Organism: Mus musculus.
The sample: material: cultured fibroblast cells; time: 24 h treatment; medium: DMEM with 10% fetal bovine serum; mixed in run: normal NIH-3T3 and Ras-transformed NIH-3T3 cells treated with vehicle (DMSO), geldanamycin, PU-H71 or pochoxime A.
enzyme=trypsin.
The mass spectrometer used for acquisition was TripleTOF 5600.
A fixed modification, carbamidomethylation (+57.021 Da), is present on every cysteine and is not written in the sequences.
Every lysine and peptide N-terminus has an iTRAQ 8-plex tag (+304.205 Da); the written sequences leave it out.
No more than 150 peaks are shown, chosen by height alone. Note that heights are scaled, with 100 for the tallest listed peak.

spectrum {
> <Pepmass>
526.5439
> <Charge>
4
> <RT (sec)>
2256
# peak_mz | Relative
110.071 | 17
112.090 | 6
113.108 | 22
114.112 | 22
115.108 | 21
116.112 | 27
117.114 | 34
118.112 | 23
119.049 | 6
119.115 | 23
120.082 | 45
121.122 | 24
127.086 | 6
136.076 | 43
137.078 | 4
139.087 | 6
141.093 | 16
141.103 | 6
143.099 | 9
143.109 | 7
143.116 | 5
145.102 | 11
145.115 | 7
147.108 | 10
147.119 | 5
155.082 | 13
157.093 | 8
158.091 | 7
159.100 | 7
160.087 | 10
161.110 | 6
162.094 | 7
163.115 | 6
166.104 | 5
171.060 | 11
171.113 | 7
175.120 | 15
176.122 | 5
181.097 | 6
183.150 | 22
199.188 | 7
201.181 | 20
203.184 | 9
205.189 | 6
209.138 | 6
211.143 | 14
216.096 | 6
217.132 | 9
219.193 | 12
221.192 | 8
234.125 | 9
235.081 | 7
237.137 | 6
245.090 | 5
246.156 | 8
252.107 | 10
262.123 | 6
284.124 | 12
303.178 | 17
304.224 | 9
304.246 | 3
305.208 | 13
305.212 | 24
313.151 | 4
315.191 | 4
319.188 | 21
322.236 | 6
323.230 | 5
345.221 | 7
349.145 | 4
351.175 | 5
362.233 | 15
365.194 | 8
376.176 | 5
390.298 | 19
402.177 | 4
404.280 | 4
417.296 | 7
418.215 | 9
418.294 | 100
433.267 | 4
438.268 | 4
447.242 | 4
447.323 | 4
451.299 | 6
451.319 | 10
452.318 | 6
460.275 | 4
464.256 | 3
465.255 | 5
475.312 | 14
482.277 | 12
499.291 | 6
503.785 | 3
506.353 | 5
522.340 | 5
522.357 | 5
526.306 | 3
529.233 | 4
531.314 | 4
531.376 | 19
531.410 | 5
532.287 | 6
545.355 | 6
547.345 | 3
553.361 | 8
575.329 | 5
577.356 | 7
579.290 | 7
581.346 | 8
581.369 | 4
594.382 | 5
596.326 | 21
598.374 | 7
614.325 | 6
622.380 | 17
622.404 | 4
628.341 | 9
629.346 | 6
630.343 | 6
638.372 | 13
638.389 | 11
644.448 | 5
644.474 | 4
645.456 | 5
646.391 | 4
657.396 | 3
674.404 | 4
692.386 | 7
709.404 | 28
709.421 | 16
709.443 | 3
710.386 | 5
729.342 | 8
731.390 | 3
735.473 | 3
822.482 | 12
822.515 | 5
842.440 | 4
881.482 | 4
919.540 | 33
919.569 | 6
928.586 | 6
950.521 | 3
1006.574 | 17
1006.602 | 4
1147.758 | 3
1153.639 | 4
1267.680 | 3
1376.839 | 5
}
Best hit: LYGPTNFSPIINHVAR, very high
Modified residues: only the fixed ones | Elemental formula: C90[13C]7H151N26[15N]O25 | Theoretical neutral mass: 2102.1580 Da | Precursor mass error: -5.4 ppm | Explained intensity: 45% | Bond coverage: 14 of 15 | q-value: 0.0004
Matched peaks:
110.071: immonium H
113.108: tag reporter
114.112: tag reporter
115.108: tag reporter
116.112: tag reporter
117.114: tag reporter
118.112: tag reporter
119.115: tag reporter
121.122: tag reporter
136.076: immonium Y
137.078: immonium Y 13C
158.091: y1-NH3
175.120: y1
176.122: y1 13C
237.137: y6+++
246.156: y2
305.212: whole tag
313.151: int. PTN
345.221: y3
349.145: int. NFS
351.175: int. NHV
365.194: int. INH
390.298: a1
418.294: b1
438.268: int. PIIN
460.275: y8++
464.256: int. INHV
465.255: y4-NH3
482.277: y4
503.785: y9++
553.361: a2
575.329: int. PIINH
579.290: y5-NH3
581.346: b2
596.326: y5
638.389: b3
692.386: y6-NH3
709.404: y6
822.482: y7
919.540: y8
950.521: b6
1006.574: y9
1153.639: y10
1267.680: y11